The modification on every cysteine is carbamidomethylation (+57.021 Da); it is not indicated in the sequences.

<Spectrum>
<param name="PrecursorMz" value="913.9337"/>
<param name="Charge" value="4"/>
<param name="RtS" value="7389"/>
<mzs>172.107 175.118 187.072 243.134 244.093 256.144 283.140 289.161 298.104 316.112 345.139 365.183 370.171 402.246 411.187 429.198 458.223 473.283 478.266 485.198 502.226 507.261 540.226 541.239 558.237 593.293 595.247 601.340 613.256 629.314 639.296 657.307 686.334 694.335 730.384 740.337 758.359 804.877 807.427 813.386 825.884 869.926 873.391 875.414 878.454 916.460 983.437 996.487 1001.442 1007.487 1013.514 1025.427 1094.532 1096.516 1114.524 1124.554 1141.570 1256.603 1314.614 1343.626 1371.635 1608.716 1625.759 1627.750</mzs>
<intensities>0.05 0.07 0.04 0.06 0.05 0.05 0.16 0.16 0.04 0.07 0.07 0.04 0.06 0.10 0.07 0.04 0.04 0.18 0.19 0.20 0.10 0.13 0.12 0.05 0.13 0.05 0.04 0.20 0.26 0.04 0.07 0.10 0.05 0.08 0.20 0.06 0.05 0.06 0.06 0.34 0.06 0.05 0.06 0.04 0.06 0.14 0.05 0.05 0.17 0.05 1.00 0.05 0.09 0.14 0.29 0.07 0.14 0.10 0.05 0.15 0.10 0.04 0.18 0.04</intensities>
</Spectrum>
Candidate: M(+15.99)KGYSFGHPSSVAGEVVFNTGLGGYSEALTDPAYK
Chance of being right: 90%
Could also be: -
Modifications: oxidation on M1 | Theoretical neutral mass: 3651.7192 Da | Mass error: -3.7 ppm | Explained intensity: 27% | Cleavages seen: 13 of 34 | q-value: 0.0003 | Source protein: Carbamoyl-phosphate synthase [ammonia], mitochondrial (Cps1, P07756) | Position in protein: 56-90 | Neutral mass: 3651.706 Da | Order not fixed by the main ion series: M1-S10, S11-V16, F18-L22, P32-K35
Identified fragments: 478.266: y4+, 593.293: y5+, 694.335: y6+, 807.427: y7+, 878.454: y8+, 1007.487: y9+, 1094.532: y10+, 629.314: y11++, 1314.614: y12+, 1371.635: y13+, 686.334: y13++, 370.171: b10+++, 825.884: b16++, 875.414: b17++, 1141.570: b22++, 1625.759: y16-NH3+, 813.386: y16-NH3++, 869.926: y17-H2O++, 502.226: b9-H2O++, 639.296: b12-NH3++, 1627.750: b32-H2O++

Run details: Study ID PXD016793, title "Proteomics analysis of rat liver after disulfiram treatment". The sample was obtained from Rattus norvegicus. Sample conditions: strain: Sprague-Dawley; material: liver; treatment: none (standard diet alone); dose: 0 mg/kg body weight; medium: standard diet; time: 12 weeks. Digestion protease: trypsin. Mass spectrometer Q Exactive, fragmentation HCD.